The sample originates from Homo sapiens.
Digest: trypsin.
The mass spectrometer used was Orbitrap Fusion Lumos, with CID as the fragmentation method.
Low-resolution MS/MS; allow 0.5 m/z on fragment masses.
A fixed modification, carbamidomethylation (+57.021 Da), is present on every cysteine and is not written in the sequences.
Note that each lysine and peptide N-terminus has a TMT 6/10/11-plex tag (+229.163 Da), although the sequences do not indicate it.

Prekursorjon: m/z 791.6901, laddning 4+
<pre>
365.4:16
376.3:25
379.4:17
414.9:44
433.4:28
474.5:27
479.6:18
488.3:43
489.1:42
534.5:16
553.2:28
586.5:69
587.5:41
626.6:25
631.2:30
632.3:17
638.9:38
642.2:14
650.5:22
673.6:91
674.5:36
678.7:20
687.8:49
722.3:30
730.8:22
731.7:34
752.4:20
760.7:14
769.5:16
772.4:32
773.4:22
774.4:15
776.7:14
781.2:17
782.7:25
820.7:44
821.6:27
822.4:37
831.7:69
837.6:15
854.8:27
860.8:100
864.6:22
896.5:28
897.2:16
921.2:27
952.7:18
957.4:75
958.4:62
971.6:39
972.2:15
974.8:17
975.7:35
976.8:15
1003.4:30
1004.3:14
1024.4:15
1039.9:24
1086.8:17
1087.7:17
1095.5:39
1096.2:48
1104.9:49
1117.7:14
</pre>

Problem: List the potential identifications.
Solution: KGIAFPTSISVNNCVCHFSPLK, probability 0.99

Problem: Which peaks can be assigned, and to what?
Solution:
673.6  y4
957.4  y6
586.5  y3
687.8  b9++
414.9  b4++
820.7  y5
488.3  b5++
674.5  y4 iso1
975.7  b5
631.2  b8++
821.6  y5 iso1
376.3  y1
479.6  y6++ or b5-H2O++
952.7  y14++
379.4  b3++
974.8  b14++
1024.4  b15++
837.6  b12++
976.8  b5 iso1
1117.7  y7

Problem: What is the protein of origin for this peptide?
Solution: Proliferation-associated protein 2G4 (PA2G4, Q9UQ80), residues 72 to 93.

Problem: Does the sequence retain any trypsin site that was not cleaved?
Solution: 1 in total, after K1.